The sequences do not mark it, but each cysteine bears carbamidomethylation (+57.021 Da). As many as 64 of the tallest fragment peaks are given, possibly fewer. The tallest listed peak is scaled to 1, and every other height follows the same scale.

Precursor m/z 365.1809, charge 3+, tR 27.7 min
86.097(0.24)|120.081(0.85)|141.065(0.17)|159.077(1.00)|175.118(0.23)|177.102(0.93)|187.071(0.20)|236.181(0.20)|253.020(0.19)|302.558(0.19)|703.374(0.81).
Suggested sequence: DAGFGDEVKR (90%)
Mods: none; Error: +0.8 ppm; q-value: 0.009; From protein: Glutamyl-tRNA(Gln) amidotransferase subunit A (gatA, A0AAD3X4W2); Residues: 355-364; Order taken from the database: D1-A2, G3-F4, G5-K9
Annotated peaks: 120.081 = F immonium, 159.077 = a2+, 175.118 = y1+, 187.071 = b2+, 703.374 = y6+

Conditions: Sample: Microbacterium sp. Shotgun proteomics of the bacterium Microbacterium sp. Viu2A exposed to 10 µM uranyl nitrate versus an unexposed control. Cells were sampled 30 min, 4 h and 24 h after exposure, and proteins were identified against a database derived from the strain's complete genome. Proteins separated briefly by SDS-PAGE, excised as polyacrylamide bands, trypsin-digested; peptides analysed by nanoLC-MS/MS on a Q Exactive HF with a 180-min gradient. Conditions of this sample: strain: Viu2A. Proteins were subjected to digestion with trypsin. Recorded on Q Exactive HF.